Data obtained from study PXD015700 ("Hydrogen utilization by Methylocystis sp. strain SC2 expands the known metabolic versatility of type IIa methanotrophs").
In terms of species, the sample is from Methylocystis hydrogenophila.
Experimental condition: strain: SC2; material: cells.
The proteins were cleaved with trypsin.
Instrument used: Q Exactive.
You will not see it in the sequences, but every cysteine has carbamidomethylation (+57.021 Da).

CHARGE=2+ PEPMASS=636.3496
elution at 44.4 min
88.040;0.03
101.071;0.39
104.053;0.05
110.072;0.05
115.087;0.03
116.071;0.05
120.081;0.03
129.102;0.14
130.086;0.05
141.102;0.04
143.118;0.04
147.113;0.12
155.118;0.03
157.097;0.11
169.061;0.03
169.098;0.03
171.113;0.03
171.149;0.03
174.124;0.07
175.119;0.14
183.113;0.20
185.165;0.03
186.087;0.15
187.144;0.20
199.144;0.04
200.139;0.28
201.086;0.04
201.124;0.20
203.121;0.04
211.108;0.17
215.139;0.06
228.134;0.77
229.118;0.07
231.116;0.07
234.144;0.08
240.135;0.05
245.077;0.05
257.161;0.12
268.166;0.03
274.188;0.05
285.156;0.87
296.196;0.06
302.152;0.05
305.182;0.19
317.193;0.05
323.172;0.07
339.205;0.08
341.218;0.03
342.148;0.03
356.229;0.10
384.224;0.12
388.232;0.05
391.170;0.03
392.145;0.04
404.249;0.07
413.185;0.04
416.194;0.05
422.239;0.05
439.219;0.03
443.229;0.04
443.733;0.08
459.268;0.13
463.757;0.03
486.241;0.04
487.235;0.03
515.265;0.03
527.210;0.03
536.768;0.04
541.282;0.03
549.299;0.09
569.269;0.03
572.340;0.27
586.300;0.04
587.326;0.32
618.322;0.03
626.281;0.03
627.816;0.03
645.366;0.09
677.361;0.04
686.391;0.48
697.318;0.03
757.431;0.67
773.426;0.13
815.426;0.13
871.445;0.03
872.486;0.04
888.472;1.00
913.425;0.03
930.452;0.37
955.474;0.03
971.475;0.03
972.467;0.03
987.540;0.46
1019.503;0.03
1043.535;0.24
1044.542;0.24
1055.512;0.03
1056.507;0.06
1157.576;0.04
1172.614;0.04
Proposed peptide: VGQVMAVQANVR 0.99
Modifications: none; Elemental formula: C53H94N18O16S; Intensity explained: 49%; Backbone bonds with an ion: 11 of 11; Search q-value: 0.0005; From protein: Complex I NDUFA9 subunit family protein (EHO51_13560, A0A3G8M6Q5); Protein positions: 58-69; Residues the ladder does not order: none
Labelled peaks:
101.071	imm. Q
104.053	imm. M
129.102	a2
143.118	int. AV-CO
157.097	b2
171.113	int. AV
175.119	y1
186.087	int. GQ
203.121	int. VM-CO
231.116	int. VM
257.161	a3
274.188	y2
285.156	b3
302.152	int. VMA
356.229	a4
384.224	b4
388.232	y3
416.194	int. GQVM
459.268	y4
515.265	b5
586.300	b6
587.326	y5
686.391	y6
757.431	y7
871.445	y8-NH3
888.472	y8
987.540	y9
1172.614	y11
Probably co-isolated: LNIDENPAVASK, 2+, precursor 635.83. Ions: y1 147.113, b2 228.134, y2 234.144, y3 305.182, b3 341.218, y4 404.249, y6 572.340, y8 815.426, y9 930.452, y10 1043.535, y11 1157.576